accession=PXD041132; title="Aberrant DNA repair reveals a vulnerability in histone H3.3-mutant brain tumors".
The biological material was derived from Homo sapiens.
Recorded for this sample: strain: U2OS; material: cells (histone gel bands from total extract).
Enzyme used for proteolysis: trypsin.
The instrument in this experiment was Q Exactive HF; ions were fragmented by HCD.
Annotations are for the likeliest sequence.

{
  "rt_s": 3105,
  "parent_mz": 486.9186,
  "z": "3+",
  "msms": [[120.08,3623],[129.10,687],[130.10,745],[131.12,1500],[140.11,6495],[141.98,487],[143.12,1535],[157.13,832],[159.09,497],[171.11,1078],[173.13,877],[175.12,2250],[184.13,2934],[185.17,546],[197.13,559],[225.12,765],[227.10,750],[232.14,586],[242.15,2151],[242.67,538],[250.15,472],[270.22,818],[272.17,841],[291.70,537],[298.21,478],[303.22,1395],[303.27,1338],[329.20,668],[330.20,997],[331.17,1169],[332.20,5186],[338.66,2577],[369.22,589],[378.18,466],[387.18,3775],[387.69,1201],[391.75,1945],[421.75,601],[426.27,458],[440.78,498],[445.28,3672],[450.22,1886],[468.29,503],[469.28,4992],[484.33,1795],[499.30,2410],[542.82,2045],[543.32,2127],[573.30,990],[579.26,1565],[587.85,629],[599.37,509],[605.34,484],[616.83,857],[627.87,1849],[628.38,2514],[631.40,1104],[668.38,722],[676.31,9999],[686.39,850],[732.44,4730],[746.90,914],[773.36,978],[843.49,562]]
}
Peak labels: imm. F = 120.08, y1 = 175.12, y2 = 232.14, b2 = 332.20, y6++ = 338.66, y7-H2O++ = 378.18, y7++ = 387.18, b3 = 445.28, y4 = 450.22, y5 = 579.26, b6-H2O = 668.38, y6 = 676.31, b6 = 686.39, y7 = 773.36
Peptide matches:
- FK[+56.0262]IPGSPPESMGR | 0.90
PTMs: propionylation on K2
Chemical formula: C65H103N17O19S
Precursor mass error: +0.2 ppm
Matched intensity: 37%
Protein: Rab GDP dissociation inhibitor beta (GDI2, P50395)
Protein positions: 56-68
Taxon: Homo sapiens
Measured neutral mass: 1457.734 Da
Order not shown by the fragments: F1-K2, P4-S6, S10-M11